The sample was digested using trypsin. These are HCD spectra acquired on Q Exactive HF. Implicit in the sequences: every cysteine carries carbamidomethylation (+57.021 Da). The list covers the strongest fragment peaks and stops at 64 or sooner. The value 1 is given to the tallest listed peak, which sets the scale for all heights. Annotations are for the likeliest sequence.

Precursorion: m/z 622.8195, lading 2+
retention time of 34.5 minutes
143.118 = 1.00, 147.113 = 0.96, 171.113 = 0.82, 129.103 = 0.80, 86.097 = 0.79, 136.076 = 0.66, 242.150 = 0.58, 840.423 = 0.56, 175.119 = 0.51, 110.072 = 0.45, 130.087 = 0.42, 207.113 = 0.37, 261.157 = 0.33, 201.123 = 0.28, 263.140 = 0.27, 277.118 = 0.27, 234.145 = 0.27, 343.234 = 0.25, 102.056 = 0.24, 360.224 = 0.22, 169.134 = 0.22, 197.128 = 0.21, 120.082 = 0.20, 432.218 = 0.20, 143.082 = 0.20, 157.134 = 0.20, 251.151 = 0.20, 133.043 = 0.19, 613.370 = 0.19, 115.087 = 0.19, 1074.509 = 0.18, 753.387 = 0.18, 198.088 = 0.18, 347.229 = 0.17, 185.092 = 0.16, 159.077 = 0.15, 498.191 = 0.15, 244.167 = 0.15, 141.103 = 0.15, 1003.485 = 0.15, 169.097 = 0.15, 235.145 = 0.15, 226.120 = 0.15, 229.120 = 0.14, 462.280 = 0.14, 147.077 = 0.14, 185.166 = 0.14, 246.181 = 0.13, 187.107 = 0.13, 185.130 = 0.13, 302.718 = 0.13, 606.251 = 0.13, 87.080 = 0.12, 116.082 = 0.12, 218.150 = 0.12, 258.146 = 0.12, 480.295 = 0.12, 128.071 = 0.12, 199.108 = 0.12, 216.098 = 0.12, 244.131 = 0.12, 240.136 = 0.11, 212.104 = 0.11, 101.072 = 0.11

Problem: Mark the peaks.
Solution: {"147.113": "y1 +K", "246.181": "y2 +V", "343.234": "y3 +P", "480.295": "y4 +H", "753.387": "y7 +GTD", "840.423": "y8 +S", "1003.485": "y9 +Y", "171.113": "b2 +GI", "242.150": "b3 +A", "129.103": "y1-H2O", "130.087": "y1-NH3", "462.280": "y4-H2O", "143.118": "a2", "157.134": "internal-IA-CO", "159.077": "internal-GT", "169.134": "internal-PV-CO", "185.130": "internal-IA", "197.128": "internal-PV", "86.097": "immonium L/I", "110.072": "immonium H", "136.076": "immonium Y"}

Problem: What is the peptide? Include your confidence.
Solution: GIAYSGTDHPVK
Match probability: 99%

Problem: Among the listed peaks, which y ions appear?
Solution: y1, y2, y3, y4, y7, y8 and y9.

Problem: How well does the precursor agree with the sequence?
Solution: The theoretical value, m/z 622.8171, yields a relative error of +3.8 ppm.

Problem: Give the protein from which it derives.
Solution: NUP160 middle TPR domain-containing protein (npp-6, Q8T8M4, Caenorhabditis elegans), residues 907 to 918.